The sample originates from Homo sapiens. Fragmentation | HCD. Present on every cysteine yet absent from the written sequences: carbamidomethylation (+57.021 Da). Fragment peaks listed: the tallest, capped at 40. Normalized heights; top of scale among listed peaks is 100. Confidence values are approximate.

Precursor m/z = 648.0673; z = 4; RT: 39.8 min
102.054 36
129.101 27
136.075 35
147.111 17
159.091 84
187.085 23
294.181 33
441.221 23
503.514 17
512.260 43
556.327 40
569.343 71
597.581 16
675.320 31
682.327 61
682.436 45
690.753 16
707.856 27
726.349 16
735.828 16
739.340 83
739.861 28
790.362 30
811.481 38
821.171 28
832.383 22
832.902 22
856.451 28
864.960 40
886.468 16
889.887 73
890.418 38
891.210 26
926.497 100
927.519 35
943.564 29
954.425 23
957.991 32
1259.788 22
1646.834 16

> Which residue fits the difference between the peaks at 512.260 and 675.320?
The gap is 163.060, which matches tyrosine (Y), residue mass 163.063.

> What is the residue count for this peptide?
Peptide length = 22 residues.

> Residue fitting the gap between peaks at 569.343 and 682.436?
For a gap of 113.093, the match is leucine or isoleucine (L/I), with residue mass 113.084.

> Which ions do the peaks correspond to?
147.111 (y1 +K), 294.181 (y2 +F), 441.221 (y3 +M[+15.9949]), 512.260 (y4 +A), 675.320 (y5 +Y), 682.327 (y12^2), 739.340 (y13^2 +N), 832.383 (y14^2 +W), 889.887 (y15^2 +D), 954.425 (y16^2 +E), 569.343 (b5), 682.436 (b6 +L), 811.481 (b7 +E), 926.497 (b8 +D), 129.101 (y1-H2O), 726.349 (y6-CH4SO), 102.054 (imm E), 136.075 (imm Y), 159.091 (imm W)

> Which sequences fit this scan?
ALRVELEDWNGRTSTADYAM[+15.9949]FK (99%)